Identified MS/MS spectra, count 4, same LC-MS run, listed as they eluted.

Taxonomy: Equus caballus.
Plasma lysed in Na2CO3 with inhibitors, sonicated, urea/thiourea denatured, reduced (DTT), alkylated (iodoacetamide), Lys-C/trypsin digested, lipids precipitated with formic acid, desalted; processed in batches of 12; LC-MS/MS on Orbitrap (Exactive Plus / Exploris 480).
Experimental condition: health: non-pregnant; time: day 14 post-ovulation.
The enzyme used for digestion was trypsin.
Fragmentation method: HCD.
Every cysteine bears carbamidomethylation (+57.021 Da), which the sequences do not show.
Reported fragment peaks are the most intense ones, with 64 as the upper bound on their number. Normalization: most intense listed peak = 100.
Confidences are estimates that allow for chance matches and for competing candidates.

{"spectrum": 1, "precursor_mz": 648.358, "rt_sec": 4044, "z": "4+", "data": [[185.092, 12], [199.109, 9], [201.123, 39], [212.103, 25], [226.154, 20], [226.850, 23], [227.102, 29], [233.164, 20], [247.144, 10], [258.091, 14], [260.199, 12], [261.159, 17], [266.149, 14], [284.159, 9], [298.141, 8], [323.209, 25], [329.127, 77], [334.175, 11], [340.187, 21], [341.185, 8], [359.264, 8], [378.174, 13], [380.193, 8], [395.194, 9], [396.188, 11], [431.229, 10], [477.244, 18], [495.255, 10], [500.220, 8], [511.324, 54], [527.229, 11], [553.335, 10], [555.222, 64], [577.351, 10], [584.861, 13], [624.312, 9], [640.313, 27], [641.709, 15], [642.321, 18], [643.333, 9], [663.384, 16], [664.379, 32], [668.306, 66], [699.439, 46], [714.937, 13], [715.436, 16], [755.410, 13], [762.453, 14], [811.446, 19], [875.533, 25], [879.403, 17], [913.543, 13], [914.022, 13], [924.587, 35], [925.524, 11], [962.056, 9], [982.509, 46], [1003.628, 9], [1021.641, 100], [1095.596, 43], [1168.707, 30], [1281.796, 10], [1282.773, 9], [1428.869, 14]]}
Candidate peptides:
* CPAPELPGGPSVFIFPPKPKDVLK, secure, 99%
Precursor neutral mass: 2589.403 Da
Matched peaks: 185.09: int. PS; 199.11: int. PE-CO; 212.10: int. PGG; 226.15: int. PK; 227.10: int. PE; 233.16: int. FI-CO; 247.14: int. VF; 258.09: b2; 260.20: y2; 261.16: int. FI; 266.15: int. PAP; 284.16: int. PSV; 298.14: int. APE; 323.21: int. PPK; 329.13: b3; 334.18: int. SVF; 340.19: int. PEL; 359.26: y3; 395.19: int. PAPE; 396.19: int. PGGPS; 431.23: int. PSVF; 495.26: int. PGGPSV; 511.32: y9^2; 527.23: a5; 553.34: int. PKDVL; 555.22: b5; 584.86: y10^2; 640.31: a6; 641.71: y18^3; 663.38: int. PPKPKD; 668.31: b6; 699.44: y6; 714.94: y12^2; 715.44: y12^2+i; 879.40: b9; 913.54: y17^2; 924.59: y8; 962.06: y18^2; 1003.63: y9-H2O; 1021.64: y9; 1168.71: y10; 1281.80: y11; 1428.87: y12

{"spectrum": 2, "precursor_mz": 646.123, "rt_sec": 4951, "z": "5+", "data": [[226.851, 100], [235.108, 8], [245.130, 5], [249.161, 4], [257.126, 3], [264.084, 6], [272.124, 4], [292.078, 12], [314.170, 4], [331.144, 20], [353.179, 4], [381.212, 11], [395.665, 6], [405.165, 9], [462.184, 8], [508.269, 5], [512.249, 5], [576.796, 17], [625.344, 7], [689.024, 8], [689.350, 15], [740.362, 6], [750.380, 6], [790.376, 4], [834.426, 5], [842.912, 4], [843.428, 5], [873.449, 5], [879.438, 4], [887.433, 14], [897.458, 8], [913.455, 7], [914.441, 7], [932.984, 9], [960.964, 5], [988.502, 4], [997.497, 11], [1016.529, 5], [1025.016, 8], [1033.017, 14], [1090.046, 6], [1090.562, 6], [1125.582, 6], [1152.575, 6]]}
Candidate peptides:
* AVCMLSNTTAIAEAWARLDHKFDLMYAK, secure, 99%
Precursor neutral mass: 3225.579 Da
Matched peaks: 272.12: int. AEA; 314.17: int. IAE; 331.14: b3; 381.21: y3; 462.18: b4; 508.27: y8^2; 512.25: y4; 576.80: y9^2; 625.34: y5; 689.02: y17^3; 740.36: y6; 750.38: y19^3; 887.43: y7; 897.46: y14^2; 932.98: y15^2; 988.50: y16-H2O^2; 997.50: y16^2; 1033.02: y17^2; 1152.58: y9

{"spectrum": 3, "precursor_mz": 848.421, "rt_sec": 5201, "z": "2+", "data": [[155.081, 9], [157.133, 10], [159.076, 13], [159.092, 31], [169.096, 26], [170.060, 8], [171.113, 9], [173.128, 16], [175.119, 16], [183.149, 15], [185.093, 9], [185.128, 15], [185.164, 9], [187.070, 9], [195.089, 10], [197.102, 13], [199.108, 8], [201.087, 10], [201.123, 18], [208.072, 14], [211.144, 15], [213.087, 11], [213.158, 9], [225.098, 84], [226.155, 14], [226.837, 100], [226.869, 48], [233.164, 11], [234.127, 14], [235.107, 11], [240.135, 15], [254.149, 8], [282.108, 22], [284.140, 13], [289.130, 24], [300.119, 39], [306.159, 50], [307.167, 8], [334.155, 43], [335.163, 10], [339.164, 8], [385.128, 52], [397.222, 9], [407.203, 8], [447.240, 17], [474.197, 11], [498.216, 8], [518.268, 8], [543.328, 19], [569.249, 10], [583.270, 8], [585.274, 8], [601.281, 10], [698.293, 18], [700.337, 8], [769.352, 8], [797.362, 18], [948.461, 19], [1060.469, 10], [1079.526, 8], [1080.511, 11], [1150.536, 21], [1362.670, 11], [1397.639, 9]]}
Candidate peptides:
* WFLVAMGSTCPWLK, probable, 90%
Precursor neutral mass: 1694.827 Da
Matched peaks: 159.09: imm W; 306.16: a2; 334.16: b2; 447.24: b3; 543.33: y4; 948.46: y8; 1150.54: y10

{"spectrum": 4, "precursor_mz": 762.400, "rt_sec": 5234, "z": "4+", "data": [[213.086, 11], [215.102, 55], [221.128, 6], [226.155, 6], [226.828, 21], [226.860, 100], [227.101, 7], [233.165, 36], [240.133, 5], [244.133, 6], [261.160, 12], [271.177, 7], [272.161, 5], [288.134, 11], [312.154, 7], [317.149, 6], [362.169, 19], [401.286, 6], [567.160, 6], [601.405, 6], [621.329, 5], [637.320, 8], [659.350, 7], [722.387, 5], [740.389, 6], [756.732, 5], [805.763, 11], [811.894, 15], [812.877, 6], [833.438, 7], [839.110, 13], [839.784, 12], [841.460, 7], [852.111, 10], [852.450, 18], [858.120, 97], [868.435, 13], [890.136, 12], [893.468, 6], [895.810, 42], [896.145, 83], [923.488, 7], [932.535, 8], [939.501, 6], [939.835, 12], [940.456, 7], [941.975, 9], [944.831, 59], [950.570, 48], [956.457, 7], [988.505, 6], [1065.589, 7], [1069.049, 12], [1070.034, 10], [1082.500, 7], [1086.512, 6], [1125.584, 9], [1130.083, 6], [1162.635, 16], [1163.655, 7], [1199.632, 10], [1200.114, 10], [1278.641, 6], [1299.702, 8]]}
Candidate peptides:
* DVFLGTFLYEYSRRHPDYSVSLLLR, secure, 99%
Precursor neutral mass: 3045.571 Da
Matched peaks: 213.09: int. PD; 215.10: b2; 233.17: int. FL-CO; 261.16: int. FL; 271.18: y2-NH3; 272.16: int. LGT; 362.17: b3; 401.29: y3; 601.41: y5; 621.33: y15^3; 839.11: y20^3; 841.46: y14-NH3^2; 858.12: y21^3; 893.47: b8; 895.81: y22^3; 896.15: y22^3+i; 944.83: y23^3; 950.57: y8; 1065.59: y9; 1069.05: y17-NH3^2; 1125.58: y18-NH3^2; 1162.64: y10; 1299.70: y11